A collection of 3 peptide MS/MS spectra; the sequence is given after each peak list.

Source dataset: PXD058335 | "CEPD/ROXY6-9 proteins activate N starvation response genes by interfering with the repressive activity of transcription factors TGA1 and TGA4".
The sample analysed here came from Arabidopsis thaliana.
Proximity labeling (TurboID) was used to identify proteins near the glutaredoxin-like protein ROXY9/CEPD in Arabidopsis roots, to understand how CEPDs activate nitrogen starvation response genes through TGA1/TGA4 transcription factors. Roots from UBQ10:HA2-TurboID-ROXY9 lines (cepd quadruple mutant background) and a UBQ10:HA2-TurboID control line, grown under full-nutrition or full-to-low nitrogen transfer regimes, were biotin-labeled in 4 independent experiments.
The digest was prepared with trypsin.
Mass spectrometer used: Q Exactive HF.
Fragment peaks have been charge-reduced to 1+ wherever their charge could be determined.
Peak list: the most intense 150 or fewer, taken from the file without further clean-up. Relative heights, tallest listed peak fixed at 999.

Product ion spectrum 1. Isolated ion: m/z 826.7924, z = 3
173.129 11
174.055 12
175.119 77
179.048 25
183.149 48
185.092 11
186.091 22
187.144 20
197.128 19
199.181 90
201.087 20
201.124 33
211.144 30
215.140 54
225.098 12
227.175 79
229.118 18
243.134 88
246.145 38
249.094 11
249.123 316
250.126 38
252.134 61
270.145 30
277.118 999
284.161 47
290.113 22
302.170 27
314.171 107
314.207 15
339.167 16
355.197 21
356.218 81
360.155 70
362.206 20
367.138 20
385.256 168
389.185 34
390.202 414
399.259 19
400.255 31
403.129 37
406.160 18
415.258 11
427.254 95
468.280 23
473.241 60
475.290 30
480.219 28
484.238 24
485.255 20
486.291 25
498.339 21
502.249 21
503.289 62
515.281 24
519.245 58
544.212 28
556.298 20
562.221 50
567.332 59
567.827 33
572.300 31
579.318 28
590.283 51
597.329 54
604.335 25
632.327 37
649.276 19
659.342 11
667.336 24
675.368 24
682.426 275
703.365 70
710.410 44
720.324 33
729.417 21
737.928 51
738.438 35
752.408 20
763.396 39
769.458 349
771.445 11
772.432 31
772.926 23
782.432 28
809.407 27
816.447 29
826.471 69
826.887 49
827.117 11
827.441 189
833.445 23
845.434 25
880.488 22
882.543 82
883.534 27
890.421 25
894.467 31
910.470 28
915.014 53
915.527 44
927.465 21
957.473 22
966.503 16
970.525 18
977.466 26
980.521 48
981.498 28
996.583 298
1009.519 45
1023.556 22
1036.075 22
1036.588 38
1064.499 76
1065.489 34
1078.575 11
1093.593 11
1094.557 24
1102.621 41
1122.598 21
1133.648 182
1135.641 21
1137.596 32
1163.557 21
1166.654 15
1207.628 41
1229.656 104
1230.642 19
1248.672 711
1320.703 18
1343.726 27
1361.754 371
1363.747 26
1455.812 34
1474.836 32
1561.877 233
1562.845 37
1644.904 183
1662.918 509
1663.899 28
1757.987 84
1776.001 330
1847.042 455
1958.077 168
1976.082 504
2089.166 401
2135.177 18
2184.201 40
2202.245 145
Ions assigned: 175.119 = y1 +R, 385.256 = y3 +PL, 498.339 = y4 +L, 682.426 = y6 +PS, 769.458 = y7 +S, 882.543 = y8 +I, 996.583 = y9 +N, 1133.648 = y10 +H, 1248.672 = y11 +N(deam), 1361.754 = y12 +L, 1474.836 = y13 +L, 737.928 = y13^2, 1561.877 = y14 +S, 1662.918 = y15 +T, 1776.001 = y16 +I, 1847.042 = y17 +A, 1976.082 = y18 +E, 2089.166 = y19 +L, 2202.245 = y20 +I, 277.118 = b2 +FE, 390.202 = b3 +I, 503.289 = b4 +L, 632.327 = b5 +E, 703.365 = b6 +A, 816.447 = b7 +I, 772.432 = y14-H2O^2, 1644.904 = y15-H2O, 1757.987 = y16-H2O, 915.014 = y17-H2O^2, 1958.077 = y18-H2O, 1036.075 = y19-H2O^2, 249.123 = a2, 362.206 = a3, 475.290 = a4, 604.335 = a5, 675.368 = a6, 173.129 = int. SL-CO, 183.149 = int. LP-CO, 185.092 = int. SP, 187.144 = int. IT-CO, 197.128 = int. IT-H2O, 199.181 = int. IL-CO, 201.087 = int. EA, 201.124 = int. SL, 211.144 = int. LP, 215.140 = int. IT, 227.175 = int. IL, 229.118 = int. LN(deam), 243.134 = int. EI, 284.161 = int. ITS-H2O, 302.170 = int. ITS, 314.171 = int. LEA, 314.207 = int. SLL, 356.218 = int. EIL, 367.138 = int. N(deam)HN, 415.258 = int. ITSL, 427.254 = int. ILEA, 480.219 = int. LN(deam)HN, 250.126 = a2 M+1
Peptide: FEILEAITSLLN(deam)HNISPSLPLR [99%]
Error: +1.0 ppm

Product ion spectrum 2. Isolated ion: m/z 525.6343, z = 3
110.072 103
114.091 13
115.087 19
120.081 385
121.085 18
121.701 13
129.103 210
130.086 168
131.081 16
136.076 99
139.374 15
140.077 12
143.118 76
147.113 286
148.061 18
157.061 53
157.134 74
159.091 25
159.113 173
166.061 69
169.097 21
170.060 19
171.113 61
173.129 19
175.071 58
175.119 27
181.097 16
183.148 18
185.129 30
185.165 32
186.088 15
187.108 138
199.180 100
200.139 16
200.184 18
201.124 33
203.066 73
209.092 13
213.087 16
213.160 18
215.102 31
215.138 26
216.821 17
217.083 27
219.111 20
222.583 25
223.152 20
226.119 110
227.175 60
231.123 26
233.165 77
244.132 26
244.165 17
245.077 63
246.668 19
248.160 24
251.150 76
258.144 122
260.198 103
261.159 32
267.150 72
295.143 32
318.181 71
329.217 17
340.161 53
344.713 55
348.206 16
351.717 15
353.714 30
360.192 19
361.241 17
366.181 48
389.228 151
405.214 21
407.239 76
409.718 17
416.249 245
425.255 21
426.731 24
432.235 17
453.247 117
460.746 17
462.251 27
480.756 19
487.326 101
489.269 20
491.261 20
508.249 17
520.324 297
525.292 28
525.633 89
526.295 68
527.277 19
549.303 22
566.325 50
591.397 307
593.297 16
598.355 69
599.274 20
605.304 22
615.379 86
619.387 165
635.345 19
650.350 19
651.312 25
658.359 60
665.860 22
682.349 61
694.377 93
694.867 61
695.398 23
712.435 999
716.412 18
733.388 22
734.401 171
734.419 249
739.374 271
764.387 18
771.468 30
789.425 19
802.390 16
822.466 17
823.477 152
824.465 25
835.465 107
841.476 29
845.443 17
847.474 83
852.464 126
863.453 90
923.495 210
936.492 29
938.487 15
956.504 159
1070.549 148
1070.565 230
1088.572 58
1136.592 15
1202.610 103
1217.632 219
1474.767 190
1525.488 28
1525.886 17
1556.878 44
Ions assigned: 147.113 = y1 +K, 260.198 = y2 +I, 487.326 = y4 +NL, 244.165 = y4^2, 615.379 = y5 +Q, 712.435 = y6 +P, 841.476 = y7 +E, 956.504 = y8 +D, 407.239 = b3 +(fo)-LKH, 520.324 = b4 +L, 619.387 = b5 +V, 734.419 = b6 +D, 863.453 = b7 +E, 432.235 = b7^2, 480.756 = b8^2 +P, 1088.572 = b9 +Q, 1202.610 = b10 +N, 658.359 = b11^2 +L, 129.103 = y1-H2O, 130.086 = y1-NH3, 598.355 = y5-NH3, 348.206 = y6-NH3^2, 938.487 = y8-H2O, 389.228 = b3-H2O, 716.412 = b6-H2O, 845.443 = b7-H2O, 1070.565 = b9-H2O, 593.297 = b10-NH3^2, 114.091 = a1, 591.397 = a5, 835.465 = a7, 525.633 = p^3, 340.161 = int. PQN, 453.247 = int. PQNL, 110.072 = imm H
Peptide: (fo)-LKHLVDEPQNLIK [85%] or something else [15%]
Error: -1.1 ppm
Protein match: Albumin (ALB, P02769)
Location: 400-412

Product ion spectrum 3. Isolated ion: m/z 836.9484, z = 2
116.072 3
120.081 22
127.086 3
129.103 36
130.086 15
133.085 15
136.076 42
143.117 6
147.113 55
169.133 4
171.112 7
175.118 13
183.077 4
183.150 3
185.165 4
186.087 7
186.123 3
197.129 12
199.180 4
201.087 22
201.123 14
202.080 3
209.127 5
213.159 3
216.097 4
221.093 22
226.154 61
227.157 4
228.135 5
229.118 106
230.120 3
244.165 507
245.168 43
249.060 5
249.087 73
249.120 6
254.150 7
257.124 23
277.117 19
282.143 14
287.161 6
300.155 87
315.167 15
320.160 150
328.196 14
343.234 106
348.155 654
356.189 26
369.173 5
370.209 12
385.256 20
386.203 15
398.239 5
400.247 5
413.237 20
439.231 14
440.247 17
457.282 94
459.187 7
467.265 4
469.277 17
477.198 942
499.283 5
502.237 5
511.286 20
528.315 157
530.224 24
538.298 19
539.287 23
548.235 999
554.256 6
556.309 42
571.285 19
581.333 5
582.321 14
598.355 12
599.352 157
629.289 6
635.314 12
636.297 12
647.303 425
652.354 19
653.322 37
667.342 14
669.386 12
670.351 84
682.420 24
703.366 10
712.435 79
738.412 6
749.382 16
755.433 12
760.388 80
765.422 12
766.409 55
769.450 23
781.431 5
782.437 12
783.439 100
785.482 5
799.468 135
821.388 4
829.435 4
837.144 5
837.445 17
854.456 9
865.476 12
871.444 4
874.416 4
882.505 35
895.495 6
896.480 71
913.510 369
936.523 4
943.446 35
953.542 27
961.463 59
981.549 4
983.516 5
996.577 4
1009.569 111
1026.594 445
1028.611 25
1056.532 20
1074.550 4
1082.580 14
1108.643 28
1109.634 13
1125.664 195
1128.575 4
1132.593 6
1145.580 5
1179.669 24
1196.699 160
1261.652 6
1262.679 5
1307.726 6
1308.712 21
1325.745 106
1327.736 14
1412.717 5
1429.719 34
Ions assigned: 147.113 = y1 +K, 244.165 = y2 +P, 343.234 = y3 +V, 457.282 = y4 +N, 528.315 = y5 +A, 599.352 = y6 +A, 712.435 = y7 +L, 799.468 = y8 +S, 913.510 = y9 +N, 1026.594 = y10 +L, 1125.664 = y11 +V, 1196.699 = y12 +A, 1325.745 = y13 +E, 249.087 = b2 +(fo)-GY, 348.155 = b3 +V, 477.198 = b4 +E, 548.235 = b5 +A, 647.303 = b6 +V, 760.388 = b7 +L, 961.463 = b9 +NS, 1074.550 = b10 +L, 1145.580 = b11 +A, 129.103 = y1-H2O, 130.086 = y1-NH3, 226.154 = y2-H2O, 440.247 = y4-NH3, 511.286 = y5-NH3, 582.321 = y6-NH3, 782.437 = y8-NH3, 895.495 = y9-H2O, 896.480 = y9-NH3, 1009.569 = y10-NH3, 1108.643 = y11-NH3, 1179.669 = y12-NH3, 1307.726 = y13-H2O, 1308.712 = y13-NH3, 459.187 = b4-H2O, 530.224 = b5-H2O, 629.289 = b6-H2O, 943.446 = b9-H2O, 1056.532 = b10-H2O, 1412.717 = b14-NH3, 221.093 = a2, 320.160 = a3, 143.117 = int. AV-CO, 169.133 = int. VP-CO, 171.112 = int. AV, 183.077 = int. EA-H2O, 185.165 = int. VL-CO, 186.087 = int. AN, 197.129 = int. VP, 201.087 = int. EA, 201.123 = int. SL, 202.080 = int. NS, 213.159 = int. VL, 228.135 = int. LN, 229.118 = int. VE, 257.124 = int. AAN, 282.143 = int. VEA-H2O, 300.155 = int. VEA, 315.167 = int. LNS, 370.209 = int. LAAN, 386.203 = int. NSLA, 398.239 = int. AVLN, 413.237 = int. EAVL, 136.076 = imm Y, 227.157 = y2-H2O M+1, 230.120 = int. VE M+1, 245.168 = y2 M+1
Peptide: (fo)-GYVEAVLNSLAANVPK [90%]
Error: -0.6 ppm